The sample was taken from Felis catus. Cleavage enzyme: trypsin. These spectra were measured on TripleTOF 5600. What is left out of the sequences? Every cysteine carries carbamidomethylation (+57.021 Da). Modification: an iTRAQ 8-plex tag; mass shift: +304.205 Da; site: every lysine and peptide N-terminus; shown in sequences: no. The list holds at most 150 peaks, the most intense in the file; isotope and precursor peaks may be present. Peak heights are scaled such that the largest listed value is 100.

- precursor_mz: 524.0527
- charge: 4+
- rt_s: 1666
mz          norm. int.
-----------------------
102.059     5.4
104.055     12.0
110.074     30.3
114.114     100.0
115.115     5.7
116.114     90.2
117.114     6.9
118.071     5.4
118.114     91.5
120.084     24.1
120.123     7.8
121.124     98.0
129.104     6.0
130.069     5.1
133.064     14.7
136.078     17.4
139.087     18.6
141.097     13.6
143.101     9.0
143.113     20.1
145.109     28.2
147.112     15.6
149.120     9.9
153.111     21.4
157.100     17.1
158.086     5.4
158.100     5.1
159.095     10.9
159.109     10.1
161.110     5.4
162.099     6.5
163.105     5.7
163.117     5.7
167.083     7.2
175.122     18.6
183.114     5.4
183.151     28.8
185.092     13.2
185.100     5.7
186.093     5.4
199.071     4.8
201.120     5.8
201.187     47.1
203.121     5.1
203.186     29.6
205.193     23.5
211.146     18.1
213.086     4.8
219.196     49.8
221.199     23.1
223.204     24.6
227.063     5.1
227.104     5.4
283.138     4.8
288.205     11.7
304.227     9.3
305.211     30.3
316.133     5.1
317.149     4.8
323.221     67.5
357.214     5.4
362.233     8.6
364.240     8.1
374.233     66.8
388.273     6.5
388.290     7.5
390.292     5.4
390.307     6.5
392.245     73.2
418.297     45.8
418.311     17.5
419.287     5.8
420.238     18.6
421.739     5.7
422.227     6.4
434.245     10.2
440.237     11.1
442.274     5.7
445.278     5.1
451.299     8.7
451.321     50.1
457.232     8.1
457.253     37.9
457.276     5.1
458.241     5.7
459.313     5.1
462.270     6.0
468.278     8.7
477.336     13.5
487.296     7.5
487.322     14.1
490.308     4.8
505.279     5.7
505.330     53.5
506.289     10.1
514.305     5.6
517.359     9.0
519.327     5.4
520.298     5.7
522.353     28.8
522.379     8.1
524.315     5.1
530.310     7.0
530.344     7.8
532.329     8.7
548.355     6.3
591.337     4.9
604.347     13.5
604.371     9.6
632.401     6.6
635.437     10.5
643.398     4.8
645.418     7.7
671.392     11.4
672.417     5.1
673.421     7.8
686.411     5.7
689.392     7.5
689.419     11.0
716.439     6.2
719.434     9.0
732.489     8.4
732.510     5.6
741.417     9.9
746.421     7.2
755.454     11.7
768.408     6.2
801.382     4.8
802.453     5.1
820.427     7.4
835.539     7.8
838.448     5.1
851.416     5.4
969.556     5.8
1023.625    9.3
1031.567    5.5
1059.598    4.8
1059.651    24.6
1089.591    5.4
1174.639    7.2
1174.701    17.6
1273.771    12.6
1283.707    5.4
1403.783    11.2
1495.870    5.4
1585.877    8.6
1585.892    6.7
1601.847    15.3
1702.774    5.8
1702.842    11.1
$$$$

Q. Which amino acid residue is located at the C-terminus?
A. The residue is arginine (R).

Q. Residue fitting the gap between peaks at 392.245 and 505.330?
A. Gap: 113.085 | Match: leucine or isoleucine (L/I) | Residue mass: 113.084

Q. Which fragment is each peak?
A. 104.055 [imm(M)]; 114.114 [reporter ion]; 115.115 [reporter ion]; 116.114 [reporter ion]; 117.114 [reporter ion]; 118.114 [reporter ion]; 120.123 [reporter ion]; 175.122 [y(1)]; 392.245 [b(1)]; 440.237 [y(4)-17]; 445.278 [y(5)^2+]; 457.253 [y(4)]; 477.336 [a(2)]; 487.322 [b(2)-18]; 505.330 [b(2)]; 530.310 [y(12)^3+]; 530.344 [y(7)^2+]; 671.392 [b(4)-18]; 689.419 [b(4)]; 746.421 [y(11)^2+]; 802.453 [b(5)-18]; 1059.651 [y(7)]; 1174.701 [y(8)]; 1273.771 [y(9)]

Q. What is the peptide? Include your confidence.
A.
  SIPSMVDGLKPGQR: almost certain

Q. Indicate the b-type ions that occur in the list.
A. b1, b2 and b4.